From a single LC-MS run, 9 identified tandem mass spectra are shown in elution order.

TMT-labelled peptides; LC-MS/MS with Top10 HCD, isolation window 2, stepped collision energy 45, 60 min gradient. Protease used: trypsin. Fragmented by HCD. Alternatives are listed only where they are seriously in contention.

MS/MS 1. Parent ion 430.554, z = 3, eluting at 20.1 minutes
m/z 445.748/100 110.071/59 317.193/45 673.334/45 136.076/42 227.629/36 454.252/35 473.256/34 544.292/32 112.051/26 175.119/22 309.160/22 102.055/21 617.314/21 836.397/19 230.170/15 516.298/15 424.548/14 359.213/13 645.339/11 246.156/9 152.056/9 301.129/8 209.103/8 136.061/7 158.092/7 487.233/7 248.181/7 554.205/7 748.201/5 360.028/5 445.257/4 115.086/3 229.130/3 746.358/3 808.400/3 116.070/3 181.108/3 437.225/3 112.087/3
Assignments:
mz,ion
175.119,y1 +R
246.156,y2 +A
317.193,y3 +A
454.252,y4 +H
227.629,y4 2+
617.314,y5 +Y
309.160,y5 2+
746.358,y6 +E
359.213,b1 +(tmt)-E
473.256,b2 +N
544.292,b3 +A
673.334,b4 +E
836.397,b5 +Y
487.233,b6 2+ +H
158.092,y1-NH3
229.130,y2-NH3
437.225,y4-NH3
445.257,a2
516.298,a3
645.339,a4
808.400,a5
424.548,p-H2O 3+
181.108,int. HA-CO
209.103,int. HA
301.129,int. YH
102.055,imm E
110.071,imm H
112.087,imm R-NH3
136.076,imm Y
230.170,tag ion
Interpretation: (tmt)-ENAEYHAAR
P(correct): 0.99
Formula: C52[13C]4H85N16[15N]O18 | Matched intensity: 77% | Bond coverage: 8 of 8 | Neutral mass: 1288.640 Da

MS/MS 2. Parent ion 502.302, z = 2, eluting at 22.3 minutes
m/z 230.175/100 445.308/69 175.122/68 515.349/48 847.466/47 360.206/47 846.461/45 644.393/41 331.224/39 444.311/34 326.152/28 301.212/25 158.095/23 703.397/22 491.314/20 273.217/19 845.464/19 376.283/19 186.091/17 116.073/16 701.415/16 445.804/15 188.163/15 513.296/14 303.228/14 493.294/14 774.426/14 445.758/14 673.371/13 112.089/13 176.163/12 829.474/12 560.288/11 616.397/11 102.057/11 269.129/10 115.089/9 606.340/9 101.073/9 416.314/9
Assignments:
mz,ion
175.122,y1 +R
360.206,y3 +GQ
560.288,y5 +AE
673.371,y6 +L
331.224,b1 +(tmt)-T
444.311,b2 +L
515.349,b3 +A
644.393,b4 +E
701.415,b5 +G
829.474,b6 +Q
158.095,y1-NH3
303.228,a1
416.314,a2
616.397,a4
493.294,p-H2O 2+
101.073,imm Q
102.057,imm E
112.089,imm R-NH3
230.175,tag ion
Interpretation: (tmt)-TLAEGQR
P(correct): 0.90
Formula: C39[13C]4H75N12[15N]O14 | Matched intensity: 54% | Bond coverage: 6 of 6 | Neutral mass: 1002.589 Da

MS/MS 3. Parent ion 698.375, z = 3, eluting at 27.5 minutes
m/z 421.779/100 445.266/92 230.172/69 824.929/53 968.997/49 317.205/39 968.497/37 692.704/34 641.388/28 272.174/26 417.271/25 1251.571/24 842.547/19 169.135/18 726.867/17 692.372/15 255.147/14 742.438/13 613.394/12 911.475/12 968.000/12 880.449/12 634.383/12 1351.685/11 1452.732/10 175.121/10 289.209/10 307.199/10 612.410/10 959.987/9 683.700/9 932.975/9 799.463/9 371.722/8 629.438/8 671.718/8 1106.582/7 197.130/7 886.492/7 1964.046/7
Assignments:
mz,ion
175.121,y1 +R
272.174,y2 +P
629.438,y3 +K[+229.1629]
842.547,y5 +NV
421.779,y5 2+
1106.582,y7 +C[+45.9877]D
1351.685,y10 +GST
1452.732,y11 +T
726.867,y11 2+
824.929,y13 2+ +PV
317.205,b1 +[+229.1629]-S
445.266,b2 +Q
641.388,b4 +PV
742.438,b5 +T
799.463,b6 +G
886.492,b7 +S
1251.571,b10 +TC[+45.9877]D
911.475,b13 2+ +NVK[+229.1629]
255.147,y2-NH3
612.410,y3-NH3
880.449,y14-NH3 2+
289.209,a1
417.271,a2
613.394,a4
692.372,p-H2O 3+
692.704,p-NH3 3+
169.135,int. PV-CO
197.130,int. PV
230.172,tag ion
Interpretation: [+229.1629]-SQPVTGSTC[+45.9877]DNVK[+229.1629]PR
P(correct): 0.90
Neutral mass: 2092.103 Da

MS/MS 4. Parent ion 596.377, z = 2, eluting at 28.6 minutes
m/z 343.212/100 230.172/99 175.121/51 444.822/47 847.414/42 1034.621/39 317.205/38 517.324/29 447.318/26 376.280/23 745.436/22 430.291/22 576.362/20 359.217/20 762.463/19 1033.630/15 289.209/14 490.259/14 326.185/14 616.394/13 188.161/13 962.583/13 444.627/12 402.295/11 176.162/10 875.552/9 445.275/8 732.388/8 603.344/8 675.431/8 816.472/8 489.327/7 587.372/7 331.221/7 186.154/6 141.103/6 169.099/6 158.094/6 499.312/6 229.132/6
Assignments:
mz,ion
376.280,y1 +K(tmt)
447.318,y2 +A
576.362,y3 +E
675.431,y4 +V
762.463,y5 +S
875.552,y6 +L
317.205,b1 +(tmt)-S
430.291,b2 +L
517.324,b3 +S
616.394,b4 +V
745.436,b5 +E
816.472,b6 +A
499.312,b3-H2O
289.209,a1
402.295,a2
489.327,a3
587.372,p-H2O 2+
230.172,tag ion
Interpretation: (tmt)-SLSVEAK(tmt)
P(correct): 0.99
Formula: C47[13C]8H96N10[15N]2O16 | Matched intensity: 46% | Bond coverage: 6 of 6 | Neutral mass: 1190.739 Da
Further peaks fit a co-eluting peptide: (tmt)-EMLEDPAR/2 at m/z 595.31, with y1 175.121, y3 343.212, b2 490.259, b3 603.344, b4 732.388, b5 847.414

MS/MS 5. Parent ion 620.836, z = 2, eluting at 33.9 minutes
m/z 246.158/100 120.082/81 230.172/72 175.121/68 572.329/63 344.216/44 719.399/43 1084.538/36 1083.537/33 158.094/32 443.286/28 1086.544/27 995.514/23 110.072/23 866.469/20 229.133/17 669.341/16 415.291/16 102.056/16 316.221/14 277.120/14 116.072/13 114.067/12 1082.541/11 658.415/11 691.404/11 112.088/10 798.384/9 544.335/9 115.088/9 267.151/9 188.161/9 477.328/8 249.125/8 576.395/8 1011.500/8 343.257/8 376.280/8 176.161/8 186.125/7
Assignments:
mz,ion
175.121,y1 +R
246.158,y2 +A
669.341,y5 +FFE
798.384,y6 +E
344.216,b1 +(tmt)-N
443.286,b2 +V
572.329,b3 +E
719.399,b4 +F
866.469,b5 +F
995.514,b6 +E
158.094,y1-NH3
229.133,y2-NH3
316.221,a1
415.291,a2
544.335,a3
691.404,a4
249.125,int. EF-CO
277.120,int. EF
102.056,imm E
112.088,imm R-NH3
120.082,imm F
230.172,tag ion
Interpretation: (tmt)-NVEFFEAR
P(correct): 0.99
Formula: C54[13C]4H86N13[15N]O16 | Matched intensity: 74% | Bond coverage: 7 of 7 | Neutral mass: 1239.657 Da

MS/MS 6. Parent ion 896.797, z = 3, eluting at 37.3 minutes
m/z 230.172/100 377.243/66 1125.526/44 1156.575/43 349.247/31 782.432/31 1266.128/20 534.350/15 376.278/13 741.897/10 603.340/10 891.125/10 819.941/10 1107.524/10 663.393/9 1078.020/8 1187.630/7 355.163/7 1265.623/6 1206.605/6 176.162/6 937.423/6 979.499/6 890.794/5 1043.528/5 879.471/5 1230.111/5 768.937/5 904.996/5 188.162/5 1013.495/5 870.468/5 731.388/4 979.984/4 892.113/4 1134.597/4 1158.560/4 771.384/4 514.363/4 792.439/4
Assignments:
mz,ion
376.278,y1 +K[+229.1629]
534.350,y3 +GT
663.393,y4 +E
792.439,y5 +E
879.471,y6 +S
1125.526,y8 +PC[+45.9877]
741.897,y9 2+ +K[+229.1629]
819.941,y11 2+ +GV
904.996,y13 2+ +GI
979.499,y14 2+ +C[+45.9877]
1043.528,y15 2+ +Q
1156.575,y17 2+ +PE
771.384,y17 3+
377.243,b1 +[+229.1629]-F
603.340,b3 +PE
937.423,b6 +QC[+45.9877]G
1107.524,b8 +IG
1206.605,b9 +V
782.432,b10 2+ +K[+229.1629]
1013.495,b14 2+
1078.020,b15 2+ +E
349.247,a1
890.794,p-H2O 3+
891.125,p-NH3 3+
355.163,int. PEQ
514.363,int. GVK[+229.1629]
230.172,tag ion
Interpretation: [+229.1629]-FPEQC[+45.9877]GIGVK[+229.1629]PC[+45.9877]SEEGTK[+229.1629]
P(correct): 0.90
Neutral mass: 2687.369 Da

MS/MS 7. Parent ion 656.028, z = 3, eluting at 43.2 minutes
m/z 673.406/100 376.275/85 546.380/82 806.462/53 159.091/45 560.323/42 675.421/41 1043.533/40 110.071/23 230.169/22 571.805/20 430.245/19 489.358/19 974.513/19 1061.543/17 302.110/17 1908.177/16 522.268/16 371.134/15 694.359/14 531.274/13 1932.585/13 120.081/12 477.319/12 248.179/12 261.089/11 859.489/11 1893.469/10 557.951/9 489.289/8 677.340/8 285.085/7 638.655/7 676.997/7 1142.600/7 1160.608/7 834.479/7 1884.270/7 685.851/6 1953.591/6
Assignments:
mz,ion
376.275,y1 +K(tmt)
489.358,y2 +I
546.380,y3 +G
675.421,y4 +E
806.462,y5 +M
489.289,b3 +(tmt)-ATS
560.323,b4 +A
673.406,b5 +L
859.489,b6 +W
974.513,b7 +D
1061.543,b8 +S
1160.608,b9 +V
1043.533,b8-H2O
1142.600,b9-H2O
261.089,int. ME
302.110,int. WD
159.091,imm W
230.169,tag ion
Interpretation: (tmt)-ATSALWDSVMEGIK(tmt)
P(correct): 0.90
Formula: C82[13C]8H146N18[15N]2O26S | Matched intensity: 71% | Bond coverage: 11 of 13 | Neutral mass: 1965.062 Da

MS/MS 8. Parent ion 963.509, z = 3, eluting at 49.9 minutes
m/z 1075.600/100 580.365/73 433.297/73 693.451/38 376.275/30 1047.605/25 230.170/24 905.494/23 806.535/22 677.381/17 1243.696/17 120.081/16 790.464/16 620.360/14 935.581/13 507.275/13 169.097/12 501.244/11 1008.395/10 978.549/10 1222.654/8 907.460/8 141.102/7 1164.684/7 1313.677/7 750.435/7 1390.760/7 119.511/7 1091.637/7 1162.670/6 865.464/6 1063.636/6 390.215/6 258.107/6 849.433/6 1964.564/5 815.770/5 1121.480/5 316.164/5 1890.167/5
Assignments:
mz,ion
376.275,y1 +K[+229.1629]
433.297,y2 +G
580.365,y3 +F
693.451,y4 +L
806.535,y5 +L
935.581,y6 +E
1063.636,y7 +Q
1164.684,y8 +T
1313.677,y9 +C[+45.9877]
907.460,y14 2+
507.275,b2 +[+229.1629]-NY
620.360,b3 +L
677.381,b4 +G
790.464,b5 +I
905.494,b6 +D
1075.600,b8 +GL
1243.696,b10 +PA
1390.760,b11 +F
1047.605,a8
141.102,int. PA-CO
169.097,int. PA
258.107,int. QE
316.164,int. PAF
501.244,int. PAFGQ
120.081,imm F
230.170,tag ion
Interpretation: [+229.1629]-NYLGIDGLPAFGQC[+45.9877]TQELLFGK[+229.1629]
P(correct): 0.90
Neutral mass: 2887.505 Da

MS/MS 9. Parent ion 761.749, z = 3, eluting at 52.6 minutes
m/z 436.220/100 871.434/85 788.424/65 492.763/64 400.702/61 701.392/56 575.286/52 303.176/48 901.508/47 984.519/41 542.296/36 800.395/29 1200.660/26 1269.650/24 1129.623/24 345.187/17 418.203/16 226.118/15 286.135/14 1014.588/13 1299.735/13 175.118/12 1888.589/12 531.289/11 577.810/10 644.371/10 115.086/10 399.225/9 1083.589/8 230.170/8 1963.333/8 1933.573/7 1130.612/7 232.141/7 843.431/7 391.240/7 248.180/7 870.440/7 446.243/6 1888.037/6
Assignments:
mz,ion
175.118,y1 +R
232.141,y2 +G
303.176,y3 +A
418.203,y4 +D
531.289,y5 +L
644.371,y6 +L
701.392,y7 +G
788.424,y8 +S
901.508,y9 +L
1014.588,y10 +I
1129.623,y11 +D
1200.660,y12 +A
1299.735,y13 +V
446.243,b2 +(tmt)-SE
575.286,b3 +E
800.395,b5 +PQ
871.434,b6 +A
984.519,b7 +I
1083.589,b8 +V
1269.650,b10 +AD
226.118,int. PQ
399.225,int. IVAD
230.170,tag ion
Interpretation: (tmt)-SEEPQAIVADILSGLLDAGR
P(correct): 0.90
Formula: C96[13C]4H168N25[15N]O34 | Matched intensity: 62% | Bond coverage: 17 of 19 | Neutral mass: 2282.225 Da